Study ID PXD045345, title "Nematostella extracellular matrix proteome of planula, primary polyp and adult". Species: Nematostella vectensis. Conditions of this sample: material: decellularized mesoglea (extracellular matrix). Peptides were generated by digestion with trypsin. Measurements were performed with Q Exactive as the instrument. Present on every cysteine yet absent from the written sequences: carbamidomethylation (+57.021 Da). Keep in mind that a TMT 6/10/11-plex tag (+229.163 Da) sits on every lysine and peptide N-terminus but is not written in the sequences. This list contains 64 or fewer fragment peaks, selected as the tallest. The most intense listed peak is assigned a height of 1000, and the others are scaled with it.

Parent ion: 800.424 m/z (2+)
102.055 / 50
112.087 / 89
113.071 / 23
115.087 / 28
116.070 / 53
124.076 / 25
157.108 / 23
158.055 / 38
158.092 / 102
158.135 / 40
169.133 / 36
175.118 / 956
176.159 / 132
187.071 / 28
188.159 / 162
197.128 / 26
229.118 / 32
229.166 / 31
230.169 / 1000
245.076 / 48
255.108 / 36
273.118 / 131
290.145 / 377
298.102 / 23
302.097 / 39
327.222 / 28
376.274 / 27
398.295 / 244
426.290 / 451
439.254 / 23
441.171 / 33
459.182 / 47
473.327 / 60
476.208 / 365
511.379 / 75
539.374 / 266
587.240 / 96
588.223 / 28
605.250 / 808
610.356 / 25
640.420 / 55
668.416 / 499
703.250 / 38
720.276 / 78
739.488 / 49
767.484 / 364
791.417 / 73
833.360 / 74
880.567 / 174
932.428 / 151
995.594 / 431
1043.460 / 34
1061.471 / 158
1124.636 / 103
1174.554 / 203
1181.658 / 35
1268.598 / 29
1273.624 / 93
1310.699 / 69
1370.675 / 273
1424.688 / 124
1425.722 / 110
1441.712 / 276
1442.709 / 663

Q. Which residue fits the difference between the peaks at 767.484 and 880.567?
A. Gap 113.083: leucine or isoleucine (L/I), residue mass 113.084.

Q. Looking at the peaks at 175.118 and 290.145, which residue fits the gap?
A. The two peaks differ by 115.027; this matches aspartate (D), residue mass 115.027.

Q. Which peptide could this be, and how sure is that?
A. PVIEVIDEGEDR, 0.99

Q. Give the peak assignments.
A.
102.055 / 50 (E immonium)
112.087 / 89 (R-17 immonium)
113.071 / 23 (?)
115.087 / 28 (?)
116.070 / 53 (?)
124.076 / 25 (?)
157.108 / 23 (y1-18)
158.055 / 38 (?)
158.092 / 102 (y1-17)
158.135 / 40 (?)
169.133 / 36 (?)
175.118 / 956 (y1)
176.159 / 132 (?)
187.071 / 28 (internal-EG)
188.159 / 162 (?)
197.128 / 26 (?)
229.118 / 32 (internal-EV)
229.166 / 31 (?)
230.169 / 1000 (intact tag)
245.076 / 48 (internal-DE)
255.108 / 36 (?)
273.118 / 131 (y2-17)
290.145 / 377 (y2)
298.102 / 23 (?)
302.097 / 39 (internal-DEG)
327.222 / 28 (b1)
376.274 / 27 (?)
398.295 / 244 (a2)
426.290 / 451 (b2)
439.254 / 23 (?)
441.171 / 33 (?)
459.182 / 47 (y4-17)
473.327 / 60 (?)
476.208 / 365 (y4)
511.379 / 75 (a3)
539.374 / 266 (b3)
587.240 / 96 (y5-18)
588.223 / 28 (y5-17)
605.250 / 808 (y5)
610.356 / 25 (?)
640.420 / 55 (a4)
668.416 / 499 (b4)
703.250 / 38 (y6-17)
720.276 / 78 (y6)
739.488 / 49 (a5)
767.484 / 364 (b5)
791.417 / 73 (precursor-18^2)
833.360 / 74 (y7)
880.567 / 174 (b6)
932.428 / 151 (y8)
995.594 / 431 (b7)
1043.460 / 34 (y9-18)
1061.471 / 158 (y9)
1124.636 / 103 (b8)
1174.554 / 203 (y10)
1181.658 / 35 (b9)
1268.598 / 29 (?)
1273.624 / 93 (y11)
1310.699 / 69 (b10)
1370.675 / 273 (?)
1424.688 / 124 (?)
1425.722 / 110 (b11)
1441.712 / 276 (?)
1442.709 / 663 (?)

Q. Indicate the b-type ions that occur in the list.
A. b1, b2, b3, b4, b5, b6, b7, b8, b9, b10 and b11.

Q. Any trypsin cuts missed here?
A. No, none.

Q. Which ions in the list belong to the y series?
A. y1, y2, y4, y5, y6, y7, y8, y9, y10 and y11.

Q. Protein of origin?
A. Gelsolin-like domain-containing protein (NEMVEDRAFT_v1g177729, A7RGU9), residues 236 to 247.